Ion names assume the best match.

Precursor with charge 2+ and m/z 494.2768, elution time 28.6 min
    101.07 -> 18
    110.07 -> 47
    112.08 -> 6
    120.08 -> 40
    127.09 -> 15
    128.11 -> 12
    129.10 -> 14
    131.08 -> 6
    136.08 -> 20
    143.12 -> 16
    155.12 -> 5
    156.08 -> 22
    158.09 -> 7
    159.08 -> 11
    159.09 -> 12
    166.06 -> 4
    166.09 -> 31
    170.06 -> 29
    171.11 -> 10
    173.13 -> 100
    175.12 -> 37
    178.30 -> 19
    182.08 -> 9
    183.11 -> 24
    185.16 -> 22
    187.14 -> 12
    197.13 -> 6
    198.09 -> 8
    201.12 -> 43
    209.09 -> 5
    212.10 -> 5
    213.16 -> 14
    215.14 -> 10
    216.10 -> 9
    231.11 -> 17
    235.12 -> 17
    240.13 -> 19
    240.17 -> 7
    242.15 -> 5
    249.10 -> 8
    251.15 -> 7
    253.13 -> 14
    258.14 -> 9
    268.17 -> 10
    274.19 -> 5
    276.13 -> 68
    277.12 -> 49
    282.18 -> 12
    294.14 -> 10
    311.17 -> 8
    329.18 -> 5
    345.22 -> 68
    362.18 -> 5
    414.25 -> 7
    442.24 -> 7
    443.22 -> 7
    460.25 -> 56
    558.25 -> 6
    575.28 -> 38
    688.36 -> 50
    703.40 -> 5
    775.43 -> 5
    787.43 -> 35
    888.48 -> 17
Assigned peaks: 143.12 is internal GL-CO | 158.09 is y1-NH3 | 171.11 is internal GL | 173.13 is a2 | 175.12 is y1 | 183.11 is b2-H2O | 185.16 is internal VL-CO | 201.12 is b2 | 213.16 is internal VL | 282.18 is b3-H2O | 345.22 is y3 | 442.24 is y4-H2O | 443.22 is y4-NH3 | 460.25 is y4 | 558.25 is y5-NH3 | 575.28 is y5 | 688.36 is y6 | 787.43 is y7 | 888.48 is y8
Assignment: VTVLDN(deam)GLR (prob. 98%)
Mods: deamidation on N6 | Molecular formula: C42H74N12O15 | Monoisotopic mass: 986.5397 Da | Mass error: -0.6 ppm | Intensity explained: 47% | Bond coverage: 7 of 8 | Source protein: Mitochondrial-processing peptidase subunit beta (O3P69_004166, A0AAW0UGF3) | Location: 48-56 | Protein's organism: Scylla paramamosain | Neutral mass: 986.539 Da | Order taken from the database: G7-L8

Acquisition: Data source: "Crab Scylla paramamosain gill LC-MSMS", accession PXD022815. organism=Scylla paramamosain. The peptides come from proteins digested with trypsin. Acquired on Orbitrap Fusion Lumos with HCD.